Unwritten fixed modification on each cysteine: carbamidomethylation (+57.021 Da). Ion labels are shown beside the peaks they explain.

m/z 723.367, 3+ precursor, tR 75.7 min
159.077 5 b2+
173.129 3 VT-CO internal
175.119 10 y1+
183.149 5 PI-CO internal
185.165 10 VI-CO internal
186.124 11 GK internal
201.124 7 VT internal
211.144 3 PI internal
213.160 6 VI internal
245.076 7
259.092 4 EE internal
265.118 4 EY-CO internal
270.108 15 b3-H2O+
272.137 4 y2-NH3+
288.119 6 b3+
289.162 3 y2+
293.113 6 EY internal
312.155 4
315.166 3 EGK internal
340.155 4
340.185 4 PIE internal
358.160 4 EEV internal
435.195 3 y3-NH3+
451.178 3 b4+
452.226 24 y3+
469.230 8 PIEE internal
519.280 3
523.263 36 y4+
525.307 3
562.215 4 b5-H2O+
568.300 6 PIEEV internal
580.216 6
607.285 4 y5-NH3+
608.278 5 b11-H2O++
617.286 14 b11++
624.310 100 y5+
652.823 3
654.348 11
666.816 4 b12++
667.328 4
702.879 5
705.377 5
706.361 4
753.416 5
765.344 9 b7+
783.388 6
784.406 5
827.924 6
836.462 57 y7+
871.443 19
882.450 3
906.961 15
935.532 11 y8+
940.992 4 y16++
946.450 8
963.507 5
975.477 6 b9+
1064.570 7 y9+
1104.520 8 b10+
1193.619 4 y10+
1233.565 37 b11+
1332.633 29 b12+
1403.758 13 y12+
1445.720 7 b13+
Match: GTEYEGKPIEEVIVTAYNR (99%)
Modifications: none | Formula: C96H150N24O33 | Explained intensity: 80% | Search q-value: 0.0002 | Protein: Superoxide dismutase (EHO51_08555, A0A3G8M5B5) | Neutral mass: 2167.079 Da

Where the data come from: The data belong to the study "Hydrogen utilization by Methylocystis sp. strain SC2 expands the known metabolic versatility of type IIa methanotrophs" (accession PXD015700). Sample: Methylocystis hydrogenophila. Experimental condition: strain: SC2; material: cells. Proteolysis was carried out with trypsin. Spectra were acquired on Q Exactive.